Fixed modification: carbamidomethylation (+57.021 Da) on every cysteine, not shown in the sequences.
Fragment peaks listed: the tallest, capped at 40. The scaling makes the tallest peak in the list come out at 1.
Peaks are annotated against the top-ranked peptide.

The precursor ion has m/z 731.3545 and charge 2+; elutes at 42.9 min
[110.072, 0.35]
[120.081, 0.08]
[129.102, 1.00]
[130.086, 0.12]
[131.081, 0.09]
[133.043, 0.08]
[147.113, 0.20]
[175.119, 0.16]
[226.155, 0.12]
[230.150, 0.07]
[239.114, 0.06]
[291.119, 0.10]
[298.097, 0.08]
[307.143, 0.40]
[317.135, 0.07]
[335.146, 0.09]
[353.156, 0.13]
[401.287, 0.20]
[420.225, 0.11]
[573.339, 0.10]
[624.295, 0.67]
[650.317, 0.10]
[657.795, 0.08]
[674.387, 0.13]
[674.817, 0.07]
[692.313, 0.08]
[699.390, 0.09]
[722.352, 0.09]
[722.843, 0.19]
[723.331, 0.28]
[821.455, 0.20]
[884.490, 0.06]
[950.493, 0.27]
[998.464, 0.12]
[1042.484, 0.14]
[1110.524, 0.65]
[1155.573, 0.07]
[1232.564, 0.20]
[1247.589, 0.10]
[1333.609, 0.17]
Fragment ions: 147.113 -> y1+ | 307.143 -> y2+ | 420.225 -> y3+ | 650.317 -> y5+ | 998.464 -> y8+ | 1232.564 -> y10+ | 1333.609 -> y11+ | 230.150 -> b2+ | 1042.484 -> b9+ | 1155.573 -> b10+ | 129.102 -> y1-H2O+ | 130.086 -> y1-NH3+ | 722.352 -> precursor-H2O++ | 722.843 -> precursor-NH3++ | 120.081 -> imm F | 133.043 -> imm C(cam)
Possible sequences:
1. KTSFSNFTEICK | 0.99
Modified residues: only the fixed ones | Bonds covered: 7 of 11 | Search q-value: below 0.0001 | From protein: Eukaryotic translation initiation factor 2 subunit 2 (100120982, A0A7M7IWJ0) | Location: 207-218 | Precursor neutral mass: 1460.694 Da | Order not fixed by the main ion series: S3-F4, S5-F7, T8-E9
Probably mixed in: NTHCEFTGDILR/2 at m/z 731.84, with 175.119 -> y1+ | 353.156 -> b3+ | 401.287 -> y3+ | 573.339 -> y5+ | 674.387 -> y6+ | 821.455 -> y7+ | 950.493 -> y8+ | 1110.524 -> y9+ | 1247.589 -> y10+

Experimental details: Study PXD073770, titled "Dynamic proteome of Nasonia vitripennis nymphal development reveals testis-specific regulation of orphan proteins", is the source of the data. The sample originates from Nasonia vitripennis. enzyme=trypsin. Spectra from Q Exactive HF.